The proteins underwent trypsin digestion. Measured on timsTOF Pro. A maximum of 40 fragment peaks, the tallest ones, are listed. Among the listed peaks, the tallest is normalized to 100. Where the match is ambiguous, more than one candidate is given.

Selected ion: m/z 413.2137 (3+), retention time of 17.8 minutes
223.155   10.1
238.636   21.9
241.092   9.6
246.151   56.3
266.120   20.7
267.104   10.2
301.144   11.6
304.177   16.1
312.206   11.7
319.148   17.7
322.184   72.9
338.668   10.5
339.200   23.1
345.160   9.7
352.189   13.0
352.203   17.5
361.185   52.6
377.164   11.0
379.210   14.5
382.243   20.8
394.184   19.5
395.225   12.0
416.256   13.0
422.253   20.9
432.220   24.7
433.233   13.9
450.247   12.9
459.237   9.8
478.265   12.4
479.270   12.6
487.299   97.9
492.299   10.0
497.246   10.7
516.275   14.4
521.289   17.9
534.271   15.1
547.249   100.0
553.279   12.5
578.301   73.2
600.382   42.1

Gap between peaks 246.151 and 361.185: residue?
The gap amounts to 115.034; the matching residue is aspartate (D) at residue mass 115.027.

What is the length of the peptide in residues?
12 residues long.

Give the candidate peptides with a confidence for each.
ALHQAGLDADAR (firm, 99%)

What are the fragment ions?
y2: 246.15
y3: 361.19
y4: 432.22
y5: 547.25
b3: 322.18
b4: 450.25
b5: 521.29
b6: 578.30
b3-H2O: 304.18
a4: 422.25
int. LHQ: 379.21
int. HQAG: 394.18